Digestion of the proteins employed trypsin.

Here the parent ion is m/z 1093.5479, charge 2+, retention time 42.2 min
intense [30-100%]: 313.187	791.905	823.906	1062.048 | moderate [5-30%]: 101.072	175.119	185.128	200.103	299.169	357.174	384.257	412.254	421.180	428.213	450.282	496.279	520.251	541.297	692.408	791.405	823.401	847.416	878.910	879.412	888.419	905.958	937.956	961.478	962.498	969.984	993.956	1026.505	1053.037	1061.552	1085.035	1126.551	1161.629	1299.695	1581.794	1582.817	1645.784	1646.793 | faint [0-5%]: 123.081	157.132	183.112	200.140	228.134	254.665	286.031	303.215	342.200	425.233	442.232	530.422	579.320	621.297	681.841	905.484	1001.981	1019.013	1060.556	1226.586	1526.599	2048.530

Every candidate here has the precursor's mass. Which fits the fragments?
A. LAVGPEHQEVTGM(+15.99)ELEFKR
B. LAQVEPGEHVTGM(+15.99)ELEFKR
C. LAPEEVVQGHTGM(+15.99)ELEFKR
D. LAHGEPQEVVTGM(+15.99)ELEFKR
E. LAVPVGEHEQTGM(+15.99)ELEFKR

B; LAQVEPGEHVTGM(+15.99)ELEFKR. Matches (b and y ions) = 9 for A, 15 for B, 9 for C, 11 for D and 8 for E.

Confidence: 0.99
Labelled peaks: 101.07 is imm. Q, 157.13 is a(2), 175.12 is y(1), 185.13 is b(2), 299.17 is AQV internal, 303.22 is y(2), 313.19 is b(3), 357.17 is QVE internal, 384.26 is a(4), 412.25 is b(4), 421.18 is PGEH internal, 428.21 is AQVE internal, 450.28 is y(3), 520.25 is PGEHV internal, 541.30 is b(5), 579.32 is y(4), 621.30 is PGEHVT internal, 681.84 is y(11)(2+), 692.41 is y(5), 791.41 is y(14)-64(2+), 823.40 is y(14)(2+), 878.91 is y(15)-18(2+), 879.41 is y(15)-17(2+), 961.48 is b(9), 1060.56 is b(10), 1061.55 is precursor-64(2+), 1085.04 is precursor-17(2+), 1126.55 is y(9), 1161.63 is y(10)-64, 1581.79 is y(14)-64, 1645.78 is y(14), 1646.79 is y(14) isotope